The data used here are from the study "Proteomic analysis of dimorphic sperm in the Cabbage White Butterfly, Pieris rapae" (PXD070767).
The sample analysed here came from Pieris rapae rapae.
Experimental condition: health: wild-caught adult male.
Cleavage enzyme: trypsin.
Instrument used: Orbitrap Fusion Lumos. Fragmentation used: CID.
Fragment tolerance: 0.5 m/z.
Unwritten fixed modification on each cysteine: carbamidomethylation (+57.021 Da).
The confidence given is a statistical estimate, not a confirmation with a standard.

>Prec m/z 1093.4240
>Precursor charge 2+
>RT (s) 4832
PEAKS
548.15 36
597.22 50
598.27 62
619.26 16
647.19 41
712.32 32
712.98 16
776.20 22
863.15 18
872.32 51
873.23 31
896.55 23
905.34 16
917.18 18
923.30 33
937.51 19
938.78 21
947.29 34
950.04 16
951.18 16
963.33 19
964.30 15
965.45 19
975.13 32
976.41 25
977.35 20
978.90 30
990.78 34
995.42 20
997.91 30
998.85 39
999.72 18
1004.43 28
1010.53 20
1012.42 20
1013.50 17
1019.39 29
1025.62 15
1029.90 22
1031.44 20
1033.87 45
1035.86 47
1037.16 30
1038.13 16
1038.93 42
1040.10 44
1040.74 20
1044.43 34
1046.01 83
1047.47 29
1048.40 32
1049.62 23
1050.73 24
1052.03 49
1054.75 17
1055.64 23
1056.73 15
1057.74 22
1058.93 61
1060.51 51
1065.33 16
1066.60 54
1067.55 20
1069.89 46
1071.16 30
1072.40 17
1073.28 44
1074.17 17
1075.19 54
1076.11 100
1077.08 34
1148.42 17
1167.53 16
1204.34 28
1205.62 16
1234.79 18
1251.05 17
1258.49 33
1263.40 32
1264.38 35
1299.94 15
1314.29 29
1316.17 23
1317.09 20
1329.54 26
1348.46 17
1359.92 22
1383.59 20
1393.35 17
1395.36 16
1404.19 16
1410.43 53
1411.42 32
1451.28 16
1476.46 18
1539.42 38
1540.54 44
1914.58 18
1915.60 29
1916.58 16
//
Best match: (+42.01)-M(+15.99)QDDVEFDEFCDPNNPR (prob. 0.99)
PTMs: acetylation on the N-terminus and oxidation on M1; Precursor mass error: -1.4 ppm; Matched intensity: 23%; Cleavages seen: 11 of 16; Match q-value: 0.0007; Protein match: L-serine deaminase (PMACD_LOCUS8534, A0A821T098); Residues: 1-17; Measured neutral mass: 2184.833 Da; Order not fixed by the main ion series: Q2-D4, P13-N15, P16-R17
Annotated peaks: 1410.43 [y11], 872.32 [y7], 597.22 [y5], 1540.54 [y12 M+1], 647.19 [b5], 998.85 [y16²⁺], 1539.42 [y12], 548.15 [b4], 923.30 [b7], 1411.42 [y11 M+1], 712.32 [y6], 1263.40 [y10], 873.23 [y7 M+1], 1314.29 [b10], 1019.39 [y8], 776.20 [b6], 1914.58 [b15], 1148.42 [y9], 905.34 [b7-H2O], 619.26 [a5]